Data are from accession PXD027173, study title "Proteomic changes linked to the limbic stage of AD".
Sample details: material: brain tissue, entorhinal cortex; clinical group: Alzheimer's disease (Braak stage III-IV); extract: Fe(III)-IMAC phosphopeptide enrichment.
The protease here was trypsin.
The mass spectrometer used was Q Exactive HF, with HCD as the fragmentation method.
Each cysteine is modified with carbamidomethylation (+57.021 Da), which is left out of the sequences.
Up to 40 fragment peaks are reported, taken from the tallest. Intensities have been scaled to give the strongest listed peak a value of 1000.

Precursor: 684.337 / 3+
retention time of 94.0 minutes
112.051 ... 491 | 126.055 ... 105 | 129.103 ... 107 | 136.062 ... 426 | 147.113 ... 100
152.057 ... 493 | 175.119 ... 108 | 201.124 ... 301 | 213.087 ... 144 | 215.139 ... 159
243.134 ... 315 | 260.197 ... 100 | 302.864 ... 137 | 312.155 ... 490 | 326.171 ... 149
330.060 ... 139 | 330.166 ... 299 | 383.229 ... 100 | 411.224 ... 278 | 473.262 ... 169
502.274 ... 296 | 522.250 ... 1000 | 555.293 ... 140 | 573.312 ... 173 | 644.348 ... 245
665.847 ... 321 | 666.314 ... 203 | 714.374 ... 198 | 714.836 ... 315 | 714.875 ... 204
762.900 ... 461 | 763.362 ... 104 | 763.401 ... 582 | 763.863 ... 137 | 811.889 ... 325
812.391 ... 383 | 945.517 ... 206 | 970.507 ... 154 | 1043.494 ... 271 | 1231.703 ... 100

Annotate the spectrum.
763.401 = y18-98^2 iso1, 312.155 = b3-18, 762.900 = y18-98^2, 812.391 = y18^2 iso1, 811.889 = y18^2, 665.847 = y16-98^2, 714.836 = y16^2, 243.134 = b2, 330.166 = b3, 502.274 = y6, 411.224 = b4-18, 644.348 = y8, 714.875 = y17-98^2 iso1, 666.314 = y15^2, 714.374 = y17-98^2, 573.312 = y7, 215.139 = a2, 970.507 = y12, 763.863 = y17^2 iso1, 175.119 = y1, 763.362 = y17^2

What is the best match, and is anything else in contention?
LESVPPPPPS[+79.9663]PSAAAAGAAGAR [very likely]

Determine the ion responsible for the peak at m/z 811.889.
That's y18^2 at m/z 811.889, in other words the last 18 residues (PPPPPSPSAAAAGAAGAR), charge 2+.